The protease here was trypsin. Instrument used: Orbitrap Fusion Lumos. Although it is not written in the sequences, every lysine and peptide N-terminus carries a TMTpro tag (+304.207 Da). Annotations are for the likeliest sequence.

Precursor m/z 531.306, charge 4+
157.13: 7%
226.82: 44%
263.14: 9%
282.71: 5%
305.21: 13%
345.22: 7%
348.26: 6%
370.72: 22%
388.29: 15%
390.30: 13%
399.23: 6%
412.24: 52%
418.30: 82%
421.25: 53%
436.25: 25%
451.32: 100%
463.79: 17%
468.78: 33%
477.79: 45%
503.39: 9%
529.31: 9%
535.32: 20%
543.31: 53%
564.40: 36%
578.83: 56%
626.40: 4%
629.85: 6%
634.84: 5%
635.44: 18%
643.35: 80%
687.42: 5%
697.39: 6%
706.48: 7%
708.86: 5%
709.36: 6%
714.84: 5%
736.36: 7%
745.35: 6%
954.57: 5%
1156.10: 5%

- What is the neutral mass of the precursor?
  Neutral mass = 4 × (m/z − 1.00728) = 2121.195 Da.

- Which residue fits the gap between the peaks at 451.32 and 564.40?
  Here the gap is 113.08, a match for leucine or isoleucine (L/I) with its residue mass of 113.08.

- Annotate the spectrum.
  282.71	y2^2+
305.21	tag ion
348.26	a1
370.72	b4^2+
412.24	b5-H2O^2+
421.25	b5^2+
451.32	y1
468.78	b6-H2O^2+
477.79	b6^2+
543.31	b7^2+
564.40	y2
578.83	b8^2+
626.40	b3
634.84	b9-NH3^2+
635.44	y3
643.35	b9^2+
706.48	y4
708.86	b10^2+
709.36	b10^2+ iso1
954.57	b6

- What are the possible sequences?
  AHLNTLMAEMAALK
Probability correct: 99%

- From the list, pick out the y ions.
  y1, y2, y3 and y4.

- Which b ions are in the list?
  b3, b4, b5, b6, b7, b8, b9 and b10.